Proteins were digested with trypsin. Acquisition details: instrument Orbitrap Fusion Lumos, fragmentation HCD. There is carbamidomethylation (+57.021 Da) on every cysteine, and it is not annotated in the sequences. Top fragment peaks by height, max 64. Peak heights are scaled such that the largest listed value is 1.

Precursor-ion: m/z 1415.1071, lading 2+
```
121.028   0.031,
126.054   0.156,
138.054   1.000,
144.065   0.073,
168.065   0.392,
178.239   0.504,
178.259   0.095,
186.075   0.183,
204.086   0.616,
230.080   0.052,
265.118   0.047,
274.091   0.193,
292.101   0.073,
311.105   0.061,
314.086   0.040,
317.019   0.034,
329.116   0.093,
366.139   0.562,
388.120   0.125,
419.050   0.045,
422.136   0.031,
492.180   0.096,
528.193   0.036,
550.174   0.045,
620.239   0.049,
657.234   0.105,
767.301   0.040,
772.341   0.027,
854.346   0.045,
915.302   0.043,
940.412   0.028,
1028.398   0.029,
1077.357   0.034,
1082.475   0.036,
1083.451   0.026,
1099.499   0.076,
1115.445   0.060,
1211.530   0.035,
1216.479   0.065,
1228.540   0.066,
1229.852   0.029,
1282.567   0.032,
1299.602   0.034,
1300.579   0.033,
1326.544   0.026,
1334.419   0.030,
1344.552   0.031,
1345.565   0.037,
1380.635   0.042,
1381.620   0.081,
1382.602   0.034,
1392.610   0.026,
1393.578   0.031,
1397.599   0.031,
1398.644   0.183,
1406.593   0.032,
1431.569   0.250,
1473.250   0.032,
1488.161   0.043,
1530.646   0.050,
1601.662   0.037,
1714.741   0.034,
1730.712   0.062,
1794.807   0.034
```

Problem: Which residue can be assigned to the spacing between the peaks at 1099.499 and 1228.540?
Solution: The gap comes to 129.041. The residue that fits is glutamate (E), residue mass 129.043.

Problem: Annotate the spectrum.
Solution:
m/z 265.118: y2-CH4SO
m/z 311.105: y2-H2O
m/z 329.116: y2
m/z 492.180: y3
m/z 528.193: b5-NH3
m/z 620.239: y4
m/z 767.301: y5
m/z 772.341: b7
m/z 854.346: y6
m/z 1028.398: y8
m/z 1082.475: b10-NH3
m/z 1099.499: b10
m/z 1115.445: y9
m/z 1211.530: b11-NH3
m/z 1216.479: y10
m/z 1228.540: b11
m/z 1282.567: b12-NH3
m/z 1299.602: b12
m/z 1326.544: y11-H2O
m/z 1344.552: y11
m/z 1345.565: y11 13C
m/z 1380.635: b13-H2O
m/z 1381.620: b13-NH3
m/z 1398.644: b13
m/z 1406.593: p-NH3++
m/z 1431.569: y12
m/z 1530.646: y13
m/z 1601.662: y14
m/z 1730.712: y15

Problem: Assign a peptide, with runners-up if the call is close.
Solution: NSVDELNNNVEAVSQTSSSSFQYM[Oxidation]Y
How sure: 0.99